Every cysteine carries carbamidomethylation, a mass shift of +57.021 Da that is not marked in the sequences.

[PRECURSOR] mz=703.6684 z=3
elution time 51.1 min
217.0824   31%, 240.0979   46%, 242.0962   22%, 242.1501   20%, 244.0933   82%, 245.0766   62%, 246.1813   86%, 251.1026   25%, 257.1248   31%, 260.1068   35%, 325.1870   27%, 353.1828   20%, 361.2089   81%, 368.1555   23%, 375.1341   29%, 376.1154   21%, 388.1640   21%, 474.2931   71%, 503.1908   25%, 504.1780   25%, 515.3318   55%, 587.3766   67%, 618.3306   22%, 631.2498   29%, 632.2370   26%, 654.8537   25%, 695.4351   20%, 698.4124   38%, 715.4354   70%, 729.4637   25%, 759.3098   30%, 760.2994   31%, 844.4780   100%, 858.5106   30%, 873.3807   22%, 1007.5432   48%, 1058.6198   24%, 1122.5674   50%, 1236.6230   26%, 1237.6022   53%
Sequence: DQMQ[+0.9840]QQLNDYEQLLDVK (0.30); alternatively DQMQQ[+0.9840]QLNDYEQLLDVK (0.25); alternatively DQMQQQ[+0.9840]LNDYEQLLDVK (0.15); alternatively DQMQQQLN[+0.9840]DYEQLLDVK (0.15)
These differ only in where the modification sits.
Source protein: Lamin-B1 (LMNB1, P20700) | Position in protein: 351-367 | Taxon: Homo sapiens
Labelled peaks for the leading candidate:
217.0824   31% "?", 240.0979   46% "?", 242.0962   22% "?", 242.1501   20% "QL internal", 244.0933   82% "b2", 245.0766   62% "?", 246.1813   86% "y2", 251.1026   25% "?", 257.1248   31% "QQ internal", 260.1068   35% "QM internal", 325.1870   27% "?", 353.1828   20% "?", 361.2089   81% "y3", 368.1555   23% "?", 375.1341   29% "b3", 376.1154   21% "?", 388.1640   21% "?", 474.2931   71% "y4", 503.1908   25% "?", 504.1780   25% "b4", 515.3318   55% "?", 587.3766   67% "y5", 618.3306   22% "?", 631.2498   29% "?", 632.2370   26% "b5", 654.8537   25% "?", 695.4351   20% "?", 698.4124   38% "y6-NH3", 715.4354   70% "y6", 729.4637   25% "?", 759.3098   30% "?", 760.2994   31% "b6", 844.4780   100% "y7", 858.5106   30% "?", 873.3807   22% "b7", 1007.5432   48% "y8", 1058.6198   24% "?", 1122.5674   50% "y9", 1236.6230   26% "y10", 1237.6022   53% "?"

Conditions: The sample derives from Homo sapiens. Conditions of this sample: run type: fraction series; material: cell lysate tryptic digest; method: 2D SCX-RP UHPLC-MS/MS, short gradients; fraction: SCX 5 mM salt step. Protein cleavage by trypsin. Ion dissociation was performed by HCD.